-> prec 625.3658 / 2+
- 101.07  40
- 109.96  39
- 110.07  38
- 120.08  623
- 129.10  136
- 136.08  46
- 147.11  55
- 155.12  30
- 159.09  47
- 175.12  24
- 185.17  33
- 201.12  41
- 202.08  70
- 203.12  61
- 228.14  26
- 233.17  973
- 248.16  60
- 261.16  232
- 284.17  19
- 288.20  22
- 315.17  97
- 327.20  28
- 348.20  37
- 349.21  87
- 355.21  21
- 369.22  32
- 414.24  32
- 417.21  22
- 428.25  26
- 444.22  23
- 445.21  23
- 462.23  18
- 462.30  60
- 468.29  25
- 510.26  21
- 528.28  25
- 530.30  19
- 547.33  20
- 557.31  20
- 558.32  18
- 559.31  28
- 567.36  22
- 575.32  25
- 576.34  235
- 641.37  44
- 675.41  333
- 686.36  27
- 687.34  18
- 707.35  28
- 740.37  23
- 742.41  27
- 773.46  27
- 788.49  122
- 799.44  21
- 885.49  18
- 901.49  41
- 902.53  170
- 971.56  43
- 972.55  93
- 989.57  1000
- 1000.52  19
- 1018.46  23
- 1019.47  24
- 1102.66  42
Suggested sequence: FISNLVNLTTK (very high)
Chemical formula: C57H96N14O17
Calculated monoisotopic mass: 1248.7078 Da
Bonds covered: 9 of 10
From protein: Glycoside hydrolase superfamily (DEACI_0510, A0A8S0XAI4)
Precursor neutral mass: 1248.717 Da
Residues whose order the peaks leave open: N7-L8
Assigned peaks: 120.08: imm F; 129.10: y1-H2O+; 147.11: y1+; 201.12: int(IS); 202.08: int(SN); 228.14: int(NL); 233.17: a2+; 248.16: y2+; 261.16: b2+; 315.17: int(ISN); 327.20: int(NLV); 348.20: b3+; 349.21: y3+; 414.24: int(SNLV); 428.25: int(ISNL); 444.22: b4-H2O+; 445.21: b4-NH3+; 547.33: a5+; 557.31: b5-H2O+; 558.32: y5-H2O+; 559.31: y5-NH3+; 575.32: b5+; 576.34: y5+; 675.41: y6+; 788.49: y7+; 902.53: y8+; 971.56: y9-H2O+; 972.55: y9-NH3+; 989.57: y9+; 1102.66: y10+

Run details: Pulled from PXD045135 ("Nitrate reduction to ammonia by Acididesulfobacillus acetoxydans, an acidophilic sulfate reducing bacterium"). This one is from Acididesulfobacillus acetoxydans. Recorded for this sample: strain: DSM 29876; material: cells; medium: anoxic basal medium with glycerol and yeast extract; time: mid-exponential phase; treatment: nitrate as electron acceptor (20 mM nitrate). Protein digestion was performed with trypsin. The instrument in this experiment was Orbitrap Exploris 480; ions were fragmented by HCD.